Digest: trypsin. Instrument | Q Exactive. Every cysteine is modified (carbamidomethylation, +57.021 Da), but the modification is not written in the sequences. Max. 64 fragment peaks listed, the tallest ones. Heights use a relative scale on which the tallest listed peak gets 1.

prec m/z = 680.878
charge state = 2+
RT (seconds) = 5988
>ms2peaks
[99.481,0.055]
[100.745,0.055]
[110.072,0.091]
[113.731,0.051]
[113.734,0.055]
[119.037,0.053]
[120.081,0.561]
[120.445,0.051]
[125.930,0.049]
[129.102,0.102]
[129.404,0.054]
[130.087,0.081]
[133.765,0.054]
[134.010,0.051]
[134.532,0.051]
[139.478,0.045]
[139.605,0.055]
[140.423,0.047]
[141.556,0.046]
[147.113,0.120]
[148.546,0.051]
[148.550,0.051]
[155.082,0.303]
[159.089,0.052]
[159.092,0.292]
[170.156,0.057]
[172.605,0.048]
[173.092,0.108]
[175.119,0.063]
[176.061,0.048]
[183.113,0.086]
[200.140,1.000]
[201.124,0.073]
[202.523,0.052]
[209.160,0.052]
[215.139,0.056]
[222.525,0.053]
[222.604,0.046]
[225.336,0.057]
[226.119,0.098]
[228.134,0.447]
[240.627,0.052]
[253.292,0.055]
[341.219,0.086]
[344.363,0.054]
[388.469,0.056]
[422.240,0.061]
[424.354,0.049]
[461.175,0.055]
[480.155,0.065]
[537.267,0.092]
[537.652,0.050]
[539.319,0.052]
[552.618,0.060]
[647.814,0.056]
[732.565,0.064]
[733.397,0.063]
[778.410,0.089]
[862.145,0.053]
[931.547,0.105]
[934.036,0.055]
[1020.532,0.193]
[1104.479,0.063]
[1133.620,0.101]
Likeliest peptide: NIIELLQDFQK [0.98]
Modified residues: none | Elemental formula: C62H101N15O19 | Bond coverage: 6 of 10
Peaks accounted for:
- 120.081: Imm-F
- 129.102: y1-H2O
- 130.087: y1-NH3
- 147.113: y1
- 200.140: a2
- 228.134: b2
- 341.219: b3
- 422.240: y3
- 537.267: y4
- 778.410: y6
- 1020.532: y8
- 1133.620: y9